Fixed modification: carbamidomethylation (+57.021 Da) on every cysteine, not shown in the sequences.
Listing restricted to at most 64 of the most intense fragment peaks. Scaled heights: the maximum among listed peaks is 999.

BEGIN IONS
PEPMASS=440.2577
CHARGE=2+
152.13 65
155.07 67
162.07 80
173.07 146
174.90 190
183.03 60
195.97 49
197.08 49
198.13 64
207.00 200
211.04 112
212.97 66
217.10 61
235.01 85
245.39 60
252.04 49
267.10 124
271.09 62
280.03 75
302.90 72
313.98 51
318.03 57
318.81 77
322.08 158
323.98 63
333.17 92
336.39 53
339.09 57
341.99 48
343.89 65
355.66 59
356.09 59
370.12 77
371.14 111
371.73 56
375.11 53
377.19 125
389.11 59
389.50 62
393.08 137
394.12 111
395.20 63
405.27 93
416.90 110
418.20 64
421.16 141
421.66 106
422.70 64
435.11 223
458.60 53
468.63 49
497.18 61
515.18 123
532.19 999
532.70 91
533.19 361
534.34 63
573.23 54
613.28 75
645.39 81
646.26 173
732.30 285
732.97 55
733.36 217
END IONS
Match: FSLPLFR (prob. 99%)
Theoretical neutral mass: 878.5014 Da
Matched intensity: 35%
Cleavages seen: 6 of 6
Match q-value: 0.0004
Peak annotations:
174.90	y1
207.00	a2
235.01	b2
322.08	y2
418.20	y3-NH3
435.11	y3
515.18	y4-NH3
532.19	y4
645.39	y5
732.30	y6

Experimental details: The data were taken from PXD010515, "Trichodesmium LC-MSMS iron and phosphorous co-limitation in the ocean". Sample: Trichodesmium erythraeum IMS101. Sample details: strain: IMS101. The proteins had been digested by trypsin. The mass spectrometer was Orbitrap Fusion. Fragment tolerance: 0.5 m/z.